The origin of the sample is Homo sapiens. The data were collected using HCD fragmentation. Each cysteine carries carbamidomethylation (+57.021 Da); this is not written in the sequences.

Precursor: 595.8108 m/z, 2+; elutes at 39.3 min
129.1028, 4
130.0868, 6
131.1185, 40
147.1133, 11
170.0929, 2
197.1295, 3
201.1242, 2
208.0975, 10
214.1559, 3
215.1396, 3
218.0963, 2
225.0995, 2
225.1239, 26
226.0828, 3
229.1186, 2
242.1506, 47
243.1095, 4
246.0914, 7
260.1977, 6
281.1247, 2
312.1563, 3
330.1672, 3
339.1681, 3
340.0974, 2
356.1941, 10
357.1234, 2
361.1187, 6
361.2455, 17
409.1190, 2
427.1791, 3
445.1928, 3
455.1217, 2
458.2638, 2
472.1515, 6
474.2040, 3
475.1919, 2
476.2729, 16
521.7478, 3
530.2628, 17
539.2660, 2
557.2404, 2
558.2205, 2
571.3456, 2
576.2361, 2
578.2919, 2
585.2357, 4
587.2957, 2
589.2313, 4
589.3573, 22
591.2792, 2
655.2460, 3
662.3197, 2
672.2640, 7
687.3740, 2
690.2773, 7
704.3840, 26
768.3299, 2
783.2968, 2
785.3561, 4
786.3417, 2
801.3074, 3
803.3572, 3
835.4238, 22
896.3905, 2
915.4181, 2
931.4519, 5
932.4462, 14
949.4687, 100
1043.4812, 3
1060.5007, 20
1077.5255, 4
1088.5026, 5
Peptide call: LQNMDLDTIK
Confidence in the match: 99%
Precursor error: +4.8 ppm; Share of listed intensity explained: 75%; Cleavages seen: 9 of 9; Protein: Complexin-4 (CPLX4, Q7Z7G2); Location: 130-139; Neutral mass: 1189.607 Da; Residues whose order the peaks leave open: none
Fragment assignments: 147.11: y1+, 260.20: y2+, 361.25: y3+, 476.27: y4+, 589.36: y5+, 704.38: y6+, 835.42: y7+, 949.47: y8+, 1077.53: y9+, 539.27: y9++, 242.15: b2+, 356.19: b3+, 129.10: y1-H2O+, 130.09: y1-NH3+, 458.26: y4-H2O+, 571.35: y5-H2O+, 931.45: y8-H2O+, 932.45: y8-NH3+, 1060.50: y9-NH3+, 530.26: y9-H2O++, 225.12: b2-NH3+, 339.17: b3-NH3+, 585.24: b5-NH3+, 214.16: a2+, 587.30: parent-NH3++, 197.13: TI-H2O internal, 201.12: DL-CO internal, 215.14: TI internal, 218.10: NM-CO internal, 229.12: DL internal, 243.11: QN internal, 246.09: NM internal, 312.16: LDT-H2O internal, 330.17: LDT internal, 361.12: NMD internal, 445.19: DLDT internal, 474.20: NMDL internal